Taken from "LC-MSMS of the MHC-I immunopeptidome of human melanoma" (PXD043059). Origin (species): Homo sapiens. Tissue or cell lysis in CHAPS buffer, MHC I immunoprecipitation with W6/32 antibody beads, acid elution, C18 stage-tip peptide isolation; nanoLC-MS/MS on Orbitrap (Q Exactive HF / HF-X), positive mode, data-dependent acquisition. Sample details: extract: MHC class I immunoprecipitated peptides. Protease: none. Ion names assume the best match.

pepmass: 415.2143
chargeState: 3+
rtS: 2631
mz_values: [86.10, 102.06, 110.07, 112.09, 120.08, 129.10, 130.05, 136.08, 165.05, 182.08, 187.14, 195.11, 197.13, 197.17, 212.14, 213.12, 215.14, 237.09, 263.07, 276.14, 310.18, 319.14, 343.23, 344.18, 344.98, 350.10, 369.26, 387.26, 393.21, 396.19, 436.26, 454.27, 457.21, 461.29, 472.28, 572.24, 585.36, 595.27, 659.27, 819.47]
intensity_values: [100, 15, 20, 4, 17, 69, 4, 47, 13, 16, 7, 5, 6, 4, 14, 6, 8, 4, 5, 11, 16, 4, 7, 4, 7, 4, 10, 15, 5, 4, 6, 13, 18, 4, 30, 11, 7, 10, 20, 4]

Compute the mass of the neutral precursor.
1242.621 Da, from (m/z − 1.00728) × 3.

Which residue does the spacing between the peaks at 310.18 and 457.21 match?
Between the peaks lies a gap of 147.03, matching methionine (M) with oxidation, for which the residue mass is 147.04.

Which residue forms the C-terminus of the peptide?
That is tyrosine (Y).

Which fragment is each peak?
86.10 -> imm L/I, 102.06 -> imm E, 136.08 -> imm Y, 182.08 -> y1, 187.14 -> TI-CO internal, 197.13 -> TI-H2O internal, 212.14 -> b2-H2O, 213.12 -> b2-NH3, 215.14 -> TI internal, 263.07 -> DM(+15.99) internal, 276.14 -> M(+15.99)K internal, 310.18 -> y2, 343.23 -> b3, 344.18 -> TIE internal, 350.10 -> SDM(+15.99) internal, 393.21 -> y3-CH4SO, 454.27 -> b4-H2O, 457.21 -> y3, 472.28 -> b4, 572.24 -> y4, 585.36 -> b5, 595.27 -> y5-CH4SO, 659.27 -> y5

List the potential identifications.
KTIEISDM(+15.99)KY, probability 99%

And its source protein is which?
Ankyrin repeat and BTB/POZ domain-containing protein 2 (ABTB2, Q8N961), residues 886 to 895.

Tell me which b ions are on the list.
b3, b4 and b5.

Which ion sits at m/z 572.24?
The peak at m/z 572.24 is y4: the last 4 residues (DMKY), charge 1+.

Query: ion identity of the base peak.
Peak m/z 86.10 -> imm L/I: the immonium ion of leucine or isoleucine.